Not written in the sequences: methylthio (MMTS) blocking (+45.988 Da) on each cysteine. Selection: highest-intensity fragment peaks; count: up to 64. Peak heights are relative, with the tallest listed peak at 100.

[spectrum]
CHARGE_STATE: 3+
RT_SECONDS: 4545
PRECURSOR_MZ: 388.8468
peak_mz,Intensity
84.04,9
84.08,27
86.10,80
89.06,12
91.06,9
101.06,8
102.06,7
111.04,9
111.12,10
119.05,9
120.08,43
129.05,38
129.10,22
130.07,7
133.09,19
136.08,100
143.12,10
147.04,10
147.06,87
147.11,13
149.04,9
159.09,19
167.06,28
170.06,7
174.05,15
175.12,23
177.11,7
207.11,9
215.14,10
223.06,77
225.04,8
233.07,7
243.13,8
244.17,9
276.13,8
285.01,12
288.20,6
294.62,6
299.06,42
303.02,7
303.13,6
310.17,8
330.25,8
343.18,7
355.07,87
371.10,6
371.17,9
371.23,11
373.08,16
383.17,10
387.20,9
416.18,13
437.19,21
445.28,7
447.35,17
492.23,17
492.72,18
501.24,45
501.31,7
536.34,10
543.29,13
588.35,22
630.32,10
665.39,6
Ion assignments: -
Possible sequences: unassigned

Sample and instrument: Species: Homo sapiens. The proteins underwent trypsin digestion. Tandem mass spectra were obtained on Q Exactive by means of HCD fragmentation.